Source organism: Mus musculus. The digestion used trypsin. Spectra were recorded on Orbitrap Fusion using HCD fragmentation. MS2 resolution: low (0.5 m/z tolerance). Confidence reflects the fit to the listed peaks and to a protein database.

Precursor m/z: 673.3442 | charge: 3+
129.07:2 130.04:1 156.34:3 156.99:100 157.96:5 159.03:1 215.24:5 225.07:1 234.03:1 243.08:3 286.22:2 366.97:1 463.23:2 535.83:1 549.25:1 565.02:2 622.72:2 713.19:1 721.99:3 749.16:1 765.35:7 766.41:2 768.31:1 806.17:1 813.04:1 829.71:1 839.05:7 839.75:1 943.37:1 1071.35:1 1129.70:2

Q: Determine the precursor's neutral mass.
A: Take the m/z, subtract 1.00728, multiply what remains by 3, and you get 2017.011 Da.

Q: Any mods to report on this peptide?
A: No modifications to list.

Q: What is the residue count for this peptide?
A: Residue count: 18.

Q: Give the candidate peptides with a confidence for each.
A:
1) ELVFSSNIGQHDLDTKSK	99%

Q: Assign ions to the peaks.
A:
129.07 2 n/a
130.04 1 n/a
156.34 3 n/a
156.99 100 n/a
157.96 5 n/a
159.03 1 n/a
215.24 5 a2
225.07 1 n/a
234.03 1 n/a
243.08 3 b2
286.22 2 n/a
366.97 1 n/a
463.23 2 n/a
535.83 1 n/a
549.25 1 n/a
565.02 2 n/a
622.72 2 n/a
713.19 1 n/a
721.99 3 y13^2
749.16 1 n/a
765.35 7 y14^2
766.41 2 n/a
768.31 1 n/a
806.17 1 n/a
813.04 1 n/a
829.71 1 n/a
839.05 7 y15^2
839.75 1 n/a
943.37 1 n/a
1071.35 1 n/a
1129.70 2 n/a